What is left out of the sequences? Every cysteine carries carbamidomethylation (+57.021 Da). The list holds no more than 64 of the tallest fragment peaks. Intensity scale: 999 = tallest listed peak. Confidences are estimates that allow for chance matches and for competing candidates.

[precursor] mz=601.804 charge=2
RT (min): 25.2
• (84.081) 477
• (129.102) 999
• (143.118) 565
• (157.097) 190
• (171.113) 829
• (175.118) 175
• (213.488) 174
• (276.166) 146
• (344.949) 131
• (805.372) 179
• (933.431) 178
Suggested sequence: AVVGAAEEAETR (confidence 90%)
Mods: none; Backbone bonds with an ion: 5 of 11; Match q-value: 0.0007; Observed mass: 1201.593 Da; Order not shown by the fragments: A1-V2, G4-A5, A6-E10
Peak labels: 129.102 (internal VG-CO) | 143.118 (a2) | 157.097 (internal VG) | 171.113 (b2) | 175.118 (y1) | 276.166 (y2) | 805.372 (y7) | 933.431 (y9)

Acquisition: Material from Microbacterium sp. LEw-1055 was analysed. Recorded for this sample: strain: Viu22. Cleavage enzyme: trypsin. Run on Q Exactive HF.